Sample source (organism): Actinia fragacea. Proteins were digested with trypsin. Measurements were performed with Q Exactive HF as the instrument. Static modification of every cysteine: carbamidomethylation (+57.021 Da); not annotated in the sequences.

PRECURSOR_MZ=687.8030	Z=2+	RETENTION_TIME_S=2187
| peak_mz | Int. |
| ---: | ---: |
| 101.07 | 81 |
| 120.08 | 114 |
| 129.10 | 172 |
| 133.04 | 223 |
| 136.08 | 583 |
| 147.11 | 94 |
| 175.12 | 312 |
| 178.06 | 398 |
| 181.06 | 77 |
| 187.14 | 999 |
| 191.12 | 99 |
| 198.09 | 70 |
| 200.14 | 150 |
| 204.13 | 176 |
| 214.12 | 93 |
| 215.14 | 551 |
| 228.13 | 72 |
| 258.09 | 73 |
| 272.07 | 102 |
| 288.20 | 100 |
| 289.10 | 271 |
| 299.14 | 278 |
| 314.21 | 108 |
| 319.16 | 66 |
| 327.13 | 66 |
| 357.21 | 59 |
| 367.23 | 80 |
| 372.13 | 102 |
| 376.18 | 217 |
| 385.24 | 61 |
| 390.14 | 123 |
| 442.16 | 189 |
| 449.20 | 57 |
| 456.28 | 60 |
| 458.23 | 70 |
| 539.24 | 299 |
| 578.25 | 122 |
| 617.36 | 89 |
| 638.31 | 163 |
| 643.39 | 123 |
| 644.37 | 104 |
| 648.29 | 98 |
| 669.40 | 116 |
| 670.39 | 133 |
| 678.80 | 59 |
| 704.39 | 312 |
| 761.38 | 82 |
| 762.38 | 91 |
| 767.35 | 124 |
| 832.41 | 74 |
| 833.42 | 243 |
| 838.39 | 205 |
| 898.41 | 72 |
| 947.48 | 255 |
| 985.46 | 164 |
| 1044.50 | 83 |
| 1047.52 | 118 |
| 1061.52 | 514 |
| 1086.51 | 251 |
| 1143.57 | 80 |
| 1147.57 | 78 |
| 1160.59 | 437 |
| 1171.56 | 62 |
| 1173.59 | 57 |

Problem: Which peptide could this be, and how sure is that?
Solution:
- CQTFAEVYGDGK (prob. 99%)

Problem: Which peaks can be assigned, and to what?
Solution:
147.11 y1
204.13 y2
319.16 y3
376.18 y4
539.24 y5
638.31 y6
767.35 y7
838.39 y8
985.46 y9
1086.51 y10
289.10 b2
390.14 b3
129.10 y1-H2O
272.07 b2-NH3
372.13 b3-H2O
133.04 a1
678.80 precursor-H2O²⁺
449.20 internal TFAE
101.07 imm. Q
120.08 imm. F
136.08 imm. Y
Likely also present: TIVNNESSEIIR, 2+, precursor 687.87. Ions: y1 175.12, b2 215.14, y2 288.20, b3 314.21, y5 617.36, y6 704.39, y8 947.48, y9 1061.52, y10 1160.59